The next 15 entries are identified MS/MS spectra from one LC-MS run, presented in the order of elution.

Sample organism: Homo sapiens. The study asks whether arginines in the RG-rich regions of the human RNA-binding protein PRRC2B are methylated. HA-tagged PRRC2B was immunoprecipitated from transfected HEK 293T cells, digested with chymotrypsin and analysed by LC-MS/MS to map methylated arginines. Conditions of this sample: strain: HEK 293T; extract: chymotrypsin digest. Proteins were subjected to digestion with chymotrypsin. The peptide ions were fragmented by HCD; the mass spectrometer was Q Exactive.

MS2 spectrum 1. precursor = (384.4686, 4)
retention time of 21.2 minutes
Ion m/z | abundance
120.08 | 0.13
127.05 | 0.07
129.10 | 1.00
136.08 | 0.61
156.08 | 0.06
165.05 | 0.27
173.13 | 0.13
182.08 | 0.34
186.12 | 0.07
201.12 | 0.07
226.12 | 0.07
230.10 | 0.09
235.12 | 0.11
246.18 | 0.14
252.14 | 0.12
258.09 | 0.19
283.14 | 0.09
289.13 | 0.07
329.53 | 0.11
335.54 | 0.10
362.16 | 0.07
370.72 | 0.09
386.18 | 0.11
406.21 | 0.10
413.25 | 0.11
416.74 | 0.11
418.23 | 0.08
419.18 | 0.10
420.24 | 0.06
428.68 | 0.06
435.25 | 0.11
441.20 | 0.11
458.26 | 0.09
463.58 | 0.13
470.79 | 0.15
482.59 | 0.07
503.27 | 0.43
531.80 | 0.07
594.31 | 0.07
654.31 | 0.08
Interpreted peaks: 246.18 -> y2 +KV, 406.21 -> y3 +C(cam), 503.27 -> y4 +P, 252.14 -> y4++, 413.25 -> b4, 416.74 -> b8++, 283.14 -> b3-NH3, 458.26 -> b9-H2O++
Peptide candidates:
1. GNKIGKPHTVPC(cam)KV - good, 90%
Modifications: carbamidomethylation on C12
Calculated monoisotopic mass: 1533.8450 Da
Peptide ends: one end was not made by the enzyme

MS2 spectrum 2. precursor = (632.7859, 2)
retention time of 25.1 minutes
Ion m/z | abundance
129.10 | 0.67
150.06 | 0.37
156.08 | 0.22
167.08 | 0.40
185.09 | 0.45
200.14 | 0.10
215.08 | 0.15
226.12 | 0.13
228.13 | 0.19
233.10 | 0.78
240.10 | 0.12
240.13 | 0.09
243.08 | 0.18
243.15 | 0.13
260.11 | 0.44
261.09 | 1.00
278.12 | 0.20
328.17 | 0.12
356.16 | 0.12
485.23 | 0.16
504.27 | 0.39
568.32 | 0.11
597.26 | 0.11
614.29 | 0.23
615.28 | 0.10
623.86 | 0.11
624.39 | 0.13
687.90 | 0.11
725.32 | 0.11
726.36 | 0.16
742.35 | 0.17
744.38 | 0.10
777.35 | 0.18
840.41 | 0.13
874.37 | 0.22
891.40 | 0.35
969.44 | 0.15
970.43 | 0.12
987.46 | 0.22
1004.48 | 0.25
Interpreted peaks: 150.06 -> y1 +M, 278.12 -> y2 +Q, 777.35 -> y6, 891.40 -> y7 +N, 1004.48 -> y8 +I, 261.09 -> b2 +EM, 987.46 -> b8, 260.11 -> y2-H2O, 874.37 -> y7-NH3, 243.08 -> b2-H2O, 356.16 -> b3-H2O, 726.36 -> b6-H2O, 840.41 -> b7-H2O, 969.44 -> b8-H2O, 970.43 -> b8-NH3, 485.23 -> b8-H2O++, 233.10 -> a2, 200.14 -> internal-IN-CO, 228.13 -> internal-IN, 243.15 -> internal-NK
Peptide candidates:
1. EMINKQNEQM - firm, 99%
Modifications: none
Calculated monoisotopic mass: 1263.5588 Da
Peptide ends: one end was not made by the enzyme

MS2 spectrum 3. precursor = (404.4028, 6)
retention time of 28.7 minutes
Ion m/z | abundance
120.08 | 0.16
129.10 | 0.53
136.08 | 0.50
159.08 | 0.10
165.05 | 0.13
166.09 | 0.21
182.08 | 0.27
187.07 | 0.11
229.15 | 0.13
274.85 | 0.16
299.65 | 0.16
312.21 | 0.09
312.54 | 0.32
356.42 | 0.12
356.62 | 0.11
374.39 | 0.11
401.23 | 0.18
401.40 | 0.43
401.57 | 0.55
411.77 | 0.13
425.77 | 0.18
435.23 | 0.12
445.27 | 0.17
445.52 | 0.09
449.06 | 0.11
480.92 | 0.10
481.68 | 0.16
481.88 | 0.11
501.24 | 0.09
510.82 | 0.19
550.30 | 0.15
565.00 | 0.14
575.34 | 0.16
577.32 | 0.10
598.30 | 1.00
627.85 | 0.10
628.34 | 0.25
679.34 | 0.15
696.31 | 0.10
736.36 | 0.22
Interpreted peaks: 182.08 -> y1 +Y, 501.24 -> y3 +RY, 598.30 -> y4 +P, 299.65 -> y4++, 577.32 -> y9++, 627.85 -> y10++ +T, 480.92 -> y12+++ +GE, 425.77 -> b7-NH3++, 510.82 -> b9-NH3++, 575.34 -> b10-NH3++, 401.23 -> p-H2O^6, 401.40 -> p-NH3^6, 159.08 -> internal-TG, 187.07 -> internal-GE, 136.08 -> immonium Y, 401.57 -> p-NH3^6 isotope, 628.34 -> y10++ isotope
Peptide candidates:
1. QNKKRVLLGETGKEKLPRYY at M+1 - good, 90%
Modifications: none
Calculated monoisotopic mass: 2419.3700 Da

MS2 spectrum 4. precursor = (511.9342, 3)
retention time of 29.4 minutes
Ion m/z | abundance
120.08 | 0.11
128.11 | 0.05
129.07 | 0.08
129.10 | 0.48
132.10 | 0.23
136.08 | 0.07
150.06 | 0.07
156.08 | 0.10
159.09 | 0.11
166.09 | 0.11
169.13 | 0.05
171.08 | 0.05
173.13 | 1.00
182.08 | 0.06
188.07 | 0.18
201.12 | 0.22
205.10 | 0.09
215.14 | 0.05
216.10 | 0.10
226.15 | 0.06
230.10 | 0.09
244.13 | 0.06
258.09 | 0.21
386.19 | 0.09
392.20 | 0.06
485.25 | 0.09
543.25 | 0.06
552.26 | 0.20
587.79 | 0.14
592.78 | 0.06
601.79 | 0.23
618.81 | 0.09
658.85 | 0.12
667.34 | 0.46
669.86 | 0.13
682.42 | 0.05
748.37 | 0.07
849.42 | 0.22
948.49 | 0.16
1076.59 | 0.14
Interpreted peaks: 132.10 -> y1 +L, 748.37 -> y7, 849.42 -> y8 +T, 948.49 -> y9 +V, 1076.59 -> y10 +K, 618.81 -> y11++ +C(cam), 667.34 -> y12++ +P, 201.12 -> b2 +TV, 173.13 -> a2, 230.10 -> internal-PC(cam)-CO, 244.13 -> internal-GSV, 258.09 -> internal-PC(cam), 386.19 -> internal-PC(cam)K, 485.25 -> internal-VPC(cam)K
Peptide candidates:
1. TVPC(cam)KVTGRC(cam)GSVL - firm, 99%
Modifications: carbamidomethylation on C4 and carbamidomethylation on C10
Calculated monoisotopic mass: 1532.7803 Da
Peptide ends: one end was not made by the enzyme

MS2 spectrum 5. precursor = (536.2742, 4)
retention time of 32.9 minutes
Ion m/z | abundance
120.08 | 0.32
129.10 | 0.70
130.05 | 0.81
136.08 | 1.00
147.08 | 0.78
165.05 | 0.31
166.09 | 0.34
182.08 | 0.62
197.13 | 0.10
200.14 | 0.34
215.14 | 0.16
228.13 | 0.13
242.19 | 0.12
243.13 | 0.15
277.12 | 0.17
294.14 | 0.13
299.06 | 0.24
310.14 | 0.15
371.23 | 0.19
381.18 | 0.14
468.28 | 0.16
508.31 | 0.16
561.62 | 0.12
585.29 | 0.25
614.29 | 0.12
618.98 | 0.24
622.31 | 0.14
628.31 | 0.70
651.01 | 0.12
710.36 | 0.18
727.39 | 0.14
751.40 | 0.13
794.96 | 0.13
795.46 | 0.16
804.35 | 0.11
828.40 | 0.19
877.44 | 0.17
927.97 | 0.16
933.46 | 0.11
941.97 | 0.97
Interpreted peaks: 147.08 -> y1 +Q, 228.13 -> b2 +NI, 561.62 -> b13+++, 877.44 -> b14++ +A, 585.29 -> b14+++, 941.97 -> b15++ +E, 628.31 -> b15+++, 130.05 -> y1-NH3, 243.13 -> y2-NH3, 933.46 -> b15-NH3++, 200.14 -> a2
Peptide candidates:
1. NIQREKEELEQREAELQ - good, 90%
Modifications: none
Calculated monoisotopic mass: 2141.0713 Da
Peptide ends: one end was not made by the enzyme

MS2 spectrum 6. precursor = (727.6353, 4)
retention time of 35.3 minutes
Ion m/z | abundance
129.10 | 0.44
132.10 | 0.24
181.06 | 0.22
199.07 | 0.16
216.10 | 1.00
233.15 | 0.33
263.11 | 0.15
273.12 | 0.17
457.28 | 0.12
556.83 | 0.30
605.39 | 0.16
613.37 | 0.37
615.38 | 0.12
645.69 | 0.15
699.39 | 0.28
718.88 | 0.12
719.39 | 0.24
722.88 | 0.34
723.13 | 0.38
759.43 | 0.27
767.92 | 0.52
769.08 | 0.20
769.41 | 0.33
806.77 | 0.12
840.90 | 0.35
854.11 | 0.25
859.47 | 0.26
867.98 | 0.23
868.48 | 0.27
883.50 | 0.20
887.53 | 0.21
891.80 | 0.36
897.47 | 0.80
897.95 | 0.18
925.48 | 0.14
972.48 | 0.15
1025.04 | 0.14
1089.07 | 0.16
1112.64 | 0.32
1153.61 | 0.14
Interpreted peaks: 132.10 -> y1 +L, 233.15 -> y2 +T, 759.43 -> y6, 887.53 -> y7 +K, 1112.64 -> y9 +PQ, 556.83 -> y9++, 613.37 -> y10++ +I, 699.39 -> y12++ +GD, 767.92 -> y13++ +H, 867.98 -> y15++ +SL, 1025.04 -> y18++ +DAQ, 1089.07 -> y19++ +Q, 769.08 -> y20+++ +K, 806.77 -> y21+++ +I, 859.47 -> y23+++ +SA, 897.47 -> y24+++ +N, 216.10 -> b2 +SQ, 972.48 -> b9, 840.90 -> b16++, 891.80 -> b24+++, 925.48 -> b25+++ +T, 199.07 -> b2-NH3, 722.88 -> p-NH3++++, 273.12 -> internal-NSA, 723.13 -> p-NH3++++ isotope, 769.41 -> y20+++ isotope, 868.48 -> y15++ isotope
Peptide candidates:
1. SQNSAIKQDAQSLHGDIPQKQREITL at M+2 - firm, 99%
Modifications: none
Calculated monoisotopic mass: 2904.5053 Da

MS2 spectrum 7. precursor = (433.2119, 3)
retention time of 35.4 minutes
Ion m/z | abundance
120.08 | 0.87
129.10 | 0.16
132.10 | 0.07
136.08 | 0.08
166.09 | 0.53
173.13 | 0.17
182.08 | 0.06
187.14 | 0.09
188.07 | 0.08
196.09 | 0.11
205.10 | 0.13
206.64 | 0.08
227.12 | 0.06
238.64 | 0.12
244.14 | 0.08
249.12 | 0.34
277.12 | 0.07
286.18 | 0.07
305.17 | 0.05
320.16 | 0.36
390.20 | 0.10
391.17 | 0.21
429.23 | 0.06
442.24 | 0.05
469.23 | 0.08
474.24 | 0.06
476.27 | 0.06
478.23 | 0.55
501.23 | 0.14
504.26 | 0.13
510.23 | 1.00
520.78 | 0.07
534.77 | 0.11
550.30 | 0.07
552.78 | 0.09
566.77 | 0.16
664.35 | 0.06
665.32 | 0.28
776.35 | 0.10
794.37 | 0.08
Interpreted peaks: 166.09 -> y1 +F, 550.30 -> y4 +RDL, 665.32 -> y5 +D, 794.37 -> y6 +E, 244.14 -> b2 +SR, 391.17 -> b3 +M(ox), 196.09 -> b3++, 504.26 -> b4 +L, 510.23 -> b8++, 566.77 -> b9++ +L, 776.35 -> y6-H2O, 227.12 -> b2-NH3, 501.23 -> b8-H2O++, 476.27 -> a4, 120.08 -> immonium F
Peptide candidates:
1. SRM(ox)LEDRDLF - firm, 99%
Modifications: oxidation on M3
Calculated monoisotopic mass: 1296.6132 Da
Peptide ends: one end was not made by the enzyme

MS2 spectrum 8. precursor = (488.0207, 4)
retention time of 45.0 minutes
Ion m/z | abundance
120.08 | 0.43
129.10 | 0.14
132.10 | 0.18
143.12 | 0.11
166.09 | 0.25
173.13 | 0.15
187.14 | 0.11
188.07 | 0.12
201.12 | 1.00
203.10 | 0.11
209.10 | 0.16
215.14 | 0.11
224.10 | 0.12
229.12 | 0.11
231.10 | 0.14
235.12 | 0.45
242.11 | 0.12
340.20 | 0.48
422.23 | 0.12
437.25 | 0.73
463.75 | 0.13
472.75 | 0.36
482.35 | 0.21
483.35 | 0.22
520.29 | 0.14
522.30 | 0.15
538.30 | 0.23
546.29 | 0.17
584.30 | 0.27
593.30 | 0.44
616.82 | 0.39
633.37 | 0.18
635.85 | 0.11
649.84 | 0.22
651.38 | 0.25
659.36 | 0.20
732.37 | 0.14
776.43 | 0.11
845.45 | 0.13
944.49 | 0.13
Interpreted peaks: 132.10 -> y1 +L, 340.20 -> y3 +HA, 437.25 -> y4 +P, 538.30 -> y5 +T, 651.38 -> y6 +L, 422.23 -> b7++, 944.49 -> b8 +T, 472.75 -> b8++, 593.30 -> b11++ +PSG, 649.84 -> b12++ +I, 520.29 -> y5-H2O, 633.37 -> y6-H2O, 463.75 -> b8-H2O++, 584.30 -> b11-H2O++, 187.14 -> internal-LT-CO, 209.10 -> internal-HA, 215.14 -> internal-LT, 224.10 -> internal-PSG-H2O, 235.12 -> internal-PH, 242.11 -> internal-PSG, 120.08 -> immonium F
Peptide candidates:
1. KRDQPAFTPSGILTPHAL - good, 90%
Modifications: none
Calculated monoisotopic mass: 1948.0530 Da
Peptide ends: one end was not made by the enzyme

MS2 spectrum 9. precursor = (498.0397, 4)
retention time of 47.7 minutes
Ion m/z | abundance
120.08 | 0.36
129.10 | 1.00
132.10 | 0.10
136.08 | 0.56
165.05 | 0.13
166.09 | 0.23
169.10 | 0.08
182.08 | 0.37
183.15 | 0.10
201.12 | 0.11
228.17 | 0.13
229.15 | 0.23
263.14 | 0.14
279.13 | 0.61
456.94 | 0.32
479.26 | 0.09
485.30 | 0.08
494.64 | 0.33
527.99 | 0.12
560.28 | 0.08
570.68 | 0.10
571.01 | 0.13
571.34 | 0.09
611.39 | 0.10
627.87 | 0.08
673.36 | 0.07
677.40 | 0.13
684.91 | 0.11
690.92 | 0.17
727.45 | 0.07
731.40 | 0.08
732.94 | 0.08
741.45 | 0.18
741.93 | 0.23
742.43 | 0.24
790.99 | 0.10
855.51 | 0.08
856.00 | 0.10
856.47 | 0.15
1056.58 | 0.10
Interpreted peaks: 182.08 -> y1 +Y, 279.13 -> y2 +P, 228.17 -> b2 +VK, 684.91 -> b12++, 456.94 -> b12+++, 494.64 -> b13+++ +I, 790.99 -> b14++ +V, 855.51 -> b15++ +E, 570.68 -> b15+++, 732.94 -> b13-NH3++, 136.08 -> immonium Y, 571.01 -> b15+++ isotope, 856.00 -> b15++ isotope
Peptide candidates:
1. VKLNKASINMLRIVEPY at M+1 - good, 90%
Modifications: none
Calculated monoisotopic mass: 1987.1289 Da

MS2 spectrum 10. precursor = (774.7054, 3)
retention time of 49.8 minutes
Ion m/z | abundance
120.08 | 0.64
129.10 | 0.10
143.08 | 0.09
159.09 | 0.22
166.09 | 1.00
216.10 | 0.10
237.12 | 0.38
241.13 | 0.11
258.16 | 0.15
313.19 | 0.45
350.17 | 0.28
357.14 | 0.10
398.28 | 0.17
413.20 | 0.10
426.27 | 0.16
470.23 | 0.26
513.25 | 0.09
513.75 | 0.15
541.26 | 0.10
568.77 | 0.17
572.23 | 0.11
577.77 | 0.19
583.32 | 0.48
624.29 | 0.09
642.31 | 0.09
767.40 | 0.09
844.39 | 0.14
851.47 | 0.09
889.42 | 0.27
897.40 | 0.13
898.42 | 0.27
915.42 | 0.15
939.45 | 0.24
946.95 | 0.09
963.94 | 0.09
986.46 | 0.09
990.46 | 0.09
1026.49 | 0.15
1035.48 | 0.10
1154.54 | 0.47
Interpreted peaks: 166.09 -> y1 +F, 237.12 -> y2 +A, 258.16 -> b2 +TR, 470.23 -> b4 +PD, 583.32 -> b5 +L, 767.40 -> b7 +PS, 939.45 -> b9 +GD, 1026.49 -> b10 +S, 513.75 -> b10++, 1154.54 -> b11 +Q, 577.77 -> b11++, 898.42 -> b17++, 241.13 -> b2-NH3, 568.77 -> b11-H2O++, 889.42 -> b17-H2O++, 143.08 -> internal-AA, 216.10 -> internal-SQ, 357.14 -> internal-PSGD, 413.20 -> internal-DLPS, 541.26 -> internal-PSLDQ, 572.23 -> internal-PSGDSQ, 642.31 -> internal-PSLDQT, 120.08 -> immonium F
Peptide candidates:
1. TRPDLPSGDSQPSLDQTM(ox)AAAF at M+1 - good, 90%
Modifications: oxidation on M18
Calculated monoisotopic mass: 2320.0641 Da

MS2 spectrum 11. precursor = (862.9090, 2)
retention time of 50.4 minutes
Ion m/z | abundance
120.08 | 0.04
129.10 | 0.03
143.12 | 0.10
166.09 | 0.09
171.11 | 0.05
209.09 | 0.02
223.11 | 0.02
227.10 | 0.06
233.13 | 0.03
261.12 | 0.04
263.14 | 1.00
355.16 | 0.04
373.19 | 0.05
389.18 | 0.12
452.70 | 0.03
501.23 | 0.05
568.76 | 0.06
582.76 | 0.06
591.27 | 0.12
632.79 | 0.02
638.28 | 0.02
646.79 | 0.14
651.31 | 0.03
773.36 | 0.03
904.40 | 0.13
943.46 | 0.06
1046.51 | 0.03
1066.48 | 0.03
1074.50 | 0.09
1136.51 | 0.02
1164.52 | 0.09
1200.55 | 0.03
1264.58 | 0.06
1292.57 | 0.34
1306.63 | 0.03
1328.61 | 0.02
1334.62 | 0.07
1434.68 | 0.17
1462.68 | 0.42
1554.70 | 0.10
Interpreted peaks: 166.09 -> y1 +F, 263.14 -> y2 +P, 651.31 -> y5 +PYQ, 1200.55 -> y9, 1328.61 -> y10 +Q, 1554.70 -> y12 +PE, 171.11 -> b2 +AV, 943.46 -> b8, 1074.50 -> b9 +M, 1334.62 -> b11 +PY, 1462.68 -> b12 +Q, 373.19 -> y3-H2O, 143.12 -> a2, 1046.51 -> a9, 1306.63 -> a11, 1434.68 -> a12, 209.09 -> internal-PE-H2O, 227.10 -> internal-PE, 233.13 -> internal-PY-CO, 261.12 -> internal-PY, 355.16 -> internal-PEQ, 389.18 -> internal-PYQ, 773.36 -> internal-PEQFRD, 120.08 -> immonium F
Peptide candidates:
1. AVPEQFRDMPYQPF - firm, 99%
Modifications: none
Calculated monoisotopic mass: 1723.8028 Da
Peptide ends: one end was not made by the enzyme

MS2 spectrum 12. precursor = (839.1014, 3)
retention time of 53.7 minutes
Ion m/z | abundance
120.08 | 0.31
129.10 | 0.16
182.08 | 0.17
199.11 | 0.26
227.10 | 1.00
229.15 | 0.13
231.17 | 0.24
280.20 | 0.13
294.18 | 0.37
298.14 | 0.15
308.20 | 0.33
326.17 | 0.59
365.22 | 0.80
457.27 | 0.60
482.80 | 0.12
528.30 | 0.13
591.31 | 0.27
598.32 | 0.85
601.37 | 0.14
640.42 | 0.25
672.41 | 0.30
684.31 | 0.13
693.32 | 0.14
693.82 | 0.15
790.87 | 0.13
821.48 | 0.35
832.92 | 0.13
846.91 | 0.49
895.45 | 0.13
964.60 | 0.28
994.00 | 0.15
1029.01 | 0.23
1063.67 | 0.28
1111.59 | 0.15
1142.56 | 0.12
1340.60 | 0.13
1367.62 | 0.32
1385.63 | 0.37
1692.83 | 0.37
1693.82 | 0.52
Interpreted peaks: 231.17 -> y2 +VL, 457.27 -> y4 +PE, 528.30 -> y5 +A, 821.48 -> y8 +PPV, 1385.63 -> b12, 693.32 -> b12++, 1692.83 -> b15 +PPL, 846.91 -> b15++, 895.45 -> b16++ +P, 1029.01 -> b19++ +PVA, 1367.62 -> b12-H2O, 684.31 -> b12-H2O++, 294.18 -> internal-PPV, 298.14 -> internal-APE, 308.20 -> internal-PPL, 326.17 -> internal-PEV, 365.22 -> internal-PPVA, 591.31 -> internal-PPVAPE, 601.37 -> internal-PPLPPV, 693.82 -> b12++ isotope, 1693.82 -> b15 isotope
Peptide candidates:
1. SMPTRNHMDITTPPLPPVAPEVL at M+2 - good, 90%
Modifications: none
Calculated monoisotopic mass: 2512.2818 Da

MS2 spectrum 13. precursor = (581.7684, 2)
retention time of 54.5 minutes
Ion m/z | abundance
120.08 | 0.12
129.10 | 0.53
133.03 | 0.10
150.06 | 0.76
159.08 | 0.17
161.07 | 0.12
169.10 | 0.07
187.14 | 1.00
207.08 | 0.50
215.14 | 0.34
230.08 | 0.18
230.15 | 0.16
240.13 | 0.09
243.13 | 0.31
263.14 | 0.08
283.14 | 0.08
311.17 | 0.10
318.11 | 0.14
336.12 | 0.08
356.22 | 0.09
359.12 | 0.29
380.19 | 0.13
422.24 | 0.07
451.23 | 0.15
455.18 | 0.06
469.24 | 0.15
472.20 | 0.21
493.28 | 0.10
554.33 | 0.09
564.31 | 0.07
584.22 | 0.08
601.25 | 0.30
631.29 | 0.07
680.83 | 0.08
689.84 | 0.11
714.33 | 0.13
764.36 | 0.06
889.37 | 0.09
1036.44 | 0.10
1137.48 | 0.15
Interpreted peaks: 150.06 -> y1 +M, 207.08 -> y2 +G, 336.12 -> y3 +E, 230.08 -> b2 +ND, 359.12 -> b3 +E, 472.20 -> b4 +L, 601.25 -> b5 +E, 714.33 -> b6 +I, 318.11 -> y3-H2O, 455.18 -> b4-NH3, 584.22 -> b5-NH3, 356.22 -> internal-LEI
Peptide candidates:
1. NDELEIIEGM - firm, 99%
Modifications: none
Calculated monoisotopic mass: 1161.5224 Da
Peptide ends: one end was not made by the enzyme

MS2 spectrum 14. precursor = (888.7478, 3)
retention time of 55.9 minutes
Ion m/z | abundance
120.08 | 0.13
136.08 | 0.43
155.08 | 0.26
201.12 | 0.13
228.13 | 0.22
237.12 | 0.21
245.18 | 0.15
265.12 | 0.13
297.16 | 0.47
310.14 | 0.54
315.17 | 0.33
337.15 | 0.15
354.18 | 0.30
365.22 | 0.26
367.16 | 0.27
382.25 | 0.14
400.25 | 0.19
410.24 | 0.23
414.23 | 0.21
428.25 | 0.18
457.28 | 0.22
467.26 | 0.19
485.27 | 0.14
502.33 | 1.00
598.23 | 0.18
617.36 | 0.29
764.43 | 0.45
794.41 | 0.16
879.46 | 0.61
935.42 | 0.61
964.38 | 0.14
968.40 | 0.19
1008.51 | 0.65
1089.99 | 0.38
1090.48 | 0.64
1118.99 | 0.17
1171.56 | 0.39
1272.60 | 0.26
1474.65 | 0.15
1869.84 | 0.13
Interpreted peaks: 245.18 -> y2 +IL, 502.33 -> y4 +TR, 617.36 -> y5 +D, 764.43 -> y6 +F, 879.46 -> y7 +D, 1008.51 -> y8 +E, 1171.56 -> y9 +Y, 1272.60 -> y10 +T, 1869.84 -> y16, 935.42 -> y16++, 1089.99 -> y19++ +PPD, 228.13 -> b3 +GGI, 315.17 -> b4 +S, 428.25 -> b5 +L, 485.27 -> b6 +G, 794.41 -> b9 +PPD, 297.16 -> b4-H2O, 410.24 -> b5-H2O, 467.26 -> b6-H2O, 1474.65 -> b16-H2O, 400.25 -> a5, 457.28 -> a6, 155.08 -> internal-GP, 201.12 -> internal-IS, 237.12 -> internal-TY-CO, 265.12 -> internal-TY, 310.14 -> internal-PPD, 365.22 -> internal-LGPP, 367.16 -> internal-GPPD, 598.23 -> internal-PGPC(cam)GE, 120.08 -> immonium F, 136.08 -> immonium Y, 1090.48 -> y19++ isotope
Peptide candidates:
1. GGISLGPPDPGPC(cam)GETYEDFDTRIL at M+1 - firm, 99%
Modifications: carbamidomethylation on C13
Calculated monoisotopic mass: 2662.2221 Da

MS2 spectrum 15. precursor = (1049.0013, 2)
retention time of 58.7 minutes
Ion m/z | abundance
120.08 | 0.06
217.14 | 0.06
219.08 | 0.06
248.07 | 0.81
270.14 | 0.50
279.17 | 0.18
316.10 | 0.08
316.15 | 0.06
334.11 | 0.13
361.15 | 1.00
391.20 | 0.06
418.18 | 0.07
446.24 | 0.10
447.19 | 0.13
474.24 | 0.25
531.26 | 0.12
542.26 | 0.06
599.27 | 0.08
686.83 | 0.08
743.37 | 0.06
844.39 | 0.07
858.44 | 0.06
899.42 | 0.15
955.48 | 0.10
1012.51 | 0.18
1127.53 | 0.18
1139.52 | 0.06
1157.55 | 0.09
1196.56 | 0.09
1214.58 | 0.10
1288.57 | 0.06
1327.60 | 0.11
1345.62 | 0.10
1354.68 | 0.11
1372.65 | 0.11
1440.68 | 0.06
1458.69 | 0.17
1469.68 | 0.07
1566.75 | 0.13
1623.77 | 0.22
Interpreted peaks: 279.17 -> y2 +LF, 1354.68 -> y13, 1469.68 -> y14 +N(deam), 1566.75 -> y15 +P, 1623.77 -> y16 +G, 248.07 -> b2 +SC(cam), 361.15 -> b3 +I, 474.24 -> b4 +I, 531.26 -> b5 +G, 1372.65 -> b14, 686.83 -> b14++, 743.37 -> b15++ +I, 844.39 -> b17++ +DS, 446.24 -> a4, 219.08 -> internal-SM, 316.10 -> internal-DSM-H2O, 316.15 -> internal-IDS, 334.11 -> internal-DSM, 447.19 -> internal-IDSM, 120.08 -> immonium F
Peptide candidates:
1. SC(cam)IIGPN(deam)GSGKSNVIDSMLF - good, 95%
Modifications: carbamidomethylation on C2 and deamidation on N7
Calculated monoisotopic mass: 2095.9918 Da